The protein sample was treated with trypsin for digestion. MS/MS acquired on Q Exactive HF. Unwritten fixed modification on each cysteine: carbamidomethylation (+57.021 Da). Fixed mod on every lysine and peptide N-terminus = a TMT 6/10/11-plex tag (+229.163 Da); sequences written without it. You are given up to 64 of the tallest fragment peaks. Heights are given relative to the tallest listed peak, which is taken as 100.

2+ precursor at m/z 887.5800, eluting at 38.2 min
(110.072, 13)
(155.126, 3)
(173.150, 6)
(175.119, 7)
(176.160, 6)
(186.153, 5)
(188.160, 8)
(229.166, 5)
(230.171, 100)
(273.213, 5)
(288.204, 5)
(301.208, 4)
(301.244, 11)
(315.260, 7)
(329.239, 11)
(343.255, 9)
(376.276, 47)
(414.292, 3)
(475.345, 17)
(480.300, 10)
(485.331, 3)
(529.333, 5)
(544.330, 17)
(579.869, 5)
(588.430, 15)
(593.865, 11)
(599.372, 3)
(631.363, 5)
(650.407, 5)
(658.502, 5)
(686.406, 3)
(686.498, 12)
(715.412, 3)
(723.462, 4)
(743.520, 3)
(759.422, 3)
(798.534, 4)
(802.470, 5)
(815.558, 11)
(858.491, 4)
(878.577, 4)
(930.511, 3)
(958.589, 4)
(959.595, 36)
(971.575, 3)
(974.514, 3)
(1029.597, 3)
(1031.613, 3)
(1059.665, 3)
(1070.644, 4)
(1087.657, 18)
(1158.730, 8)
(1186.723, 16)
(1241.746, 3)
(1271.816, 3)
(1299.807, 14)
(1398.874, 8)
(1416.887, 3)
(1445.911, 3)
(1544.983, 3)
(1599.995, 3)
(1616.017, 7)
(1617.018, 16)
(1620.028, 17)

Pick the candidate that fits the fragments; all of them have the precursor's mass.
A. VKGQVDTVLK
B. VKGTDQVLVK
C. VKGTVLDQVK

Answer: B

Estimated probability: 99%
Fragment assignments: tag ion at 230.171, y1+ at 376.276, b5+ at 959.595, b6+ at 1087.657, y2+ at 475.345, b6++ at 544.330, b7+ at 1186.723, y3+ at 588.430, b8+ at 1299.807, b2+ at 686.498, b7++ at 593.865, b1+ at 329.239, y5+ at 815.558, a1+ at 301.244, b5++ at 480.300, b9+ at 1398.874, a7+ at 1158.730, b8++ at 650.407, a2+ at 658.502, KGTD internal at 631.363, y5-NH3+ at 798.534, y9++ at 723.462, p-H2O++ at 878.577, y9+ at 1445.911, a8+ at 1271.816, a6+ at 1059.665, b3+ at 743.520